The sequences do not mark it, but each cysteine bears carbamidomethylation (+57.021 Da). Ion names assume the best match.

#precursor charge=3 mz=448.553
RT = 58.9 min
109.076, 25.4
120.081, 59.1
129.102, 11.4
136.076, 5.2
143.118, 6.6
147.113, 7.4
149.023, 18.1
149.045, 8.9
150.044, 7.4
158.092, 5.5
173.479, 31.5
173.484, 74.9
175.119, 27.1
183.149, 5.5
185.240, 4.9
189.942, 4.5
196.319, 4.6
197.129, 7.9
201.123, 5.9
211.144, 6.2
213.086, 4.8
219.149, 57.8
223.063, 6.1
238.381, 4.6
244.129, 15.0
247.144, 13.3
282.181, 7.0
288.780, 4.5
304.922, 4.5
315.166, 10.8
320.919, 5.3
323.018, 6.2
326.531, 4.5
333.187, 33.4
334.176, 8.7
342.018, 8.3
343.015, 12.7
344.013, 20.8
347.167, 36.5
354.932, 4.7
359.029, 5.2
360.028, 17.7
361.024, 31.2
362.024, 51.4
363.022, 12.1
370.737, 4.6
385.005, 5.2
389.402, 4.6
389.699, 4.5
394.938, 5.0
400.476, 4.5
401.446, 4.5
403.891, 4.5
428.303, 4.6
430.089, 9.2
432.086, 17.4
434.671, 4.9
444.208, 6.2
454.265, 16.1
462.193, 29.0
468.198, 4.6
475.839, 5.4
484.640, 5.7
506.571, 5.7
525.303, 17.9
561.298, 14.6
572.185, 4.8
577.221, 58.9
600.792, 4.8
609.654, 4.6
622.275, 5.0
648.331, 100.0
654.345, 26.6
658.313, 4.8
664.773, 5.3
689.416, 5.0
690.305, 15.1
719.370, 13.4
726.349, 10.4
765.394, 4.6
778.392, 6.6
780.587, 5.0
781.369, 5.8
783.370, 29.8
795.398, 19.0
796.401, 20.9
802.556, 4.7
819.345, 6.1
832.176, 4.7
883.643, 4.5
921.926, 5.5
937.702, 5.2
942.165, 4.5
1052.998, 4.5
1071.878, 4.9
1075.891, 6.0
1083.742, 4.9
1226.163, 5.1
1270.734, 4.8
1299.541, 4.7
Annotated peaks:
ion	m/z
y1-NH3	158.092
y1	175.119
b2	244.129
y3	347.167
b4	454.265
y4	462.193
b5	525.303
y5	577.221
b6	654.345
y6	690.305
y7	819.345
Possible peptides:
1. KDPLAEIDDGDR	99%
Calculated monoisotopic mass: 1342.6365 Da; Matched intensity: 19%; Backbone bonds with an ion: 8 of 11; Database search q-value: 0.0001; Observed mass: 1342.637 Da
Probably co-isolated: VFSLDTGR, 2+, precursor 447.74. Ions: b2 247.144, y3 333.187, b3 334.176, y5 561.298, y6 648.331, y7 795.398

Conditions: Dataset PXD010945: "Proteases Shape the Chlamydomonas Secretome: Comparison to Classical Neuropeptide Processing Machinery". Derived from Chlamydomonas reinhardtii. Sample conditions: material: soluble secretome of mating gametes; extract: SDS-PAGE gel slice, tryptic digest. Proteins were digested with trypsin. Run on Orbitrap Fusion, fragmented with HCD.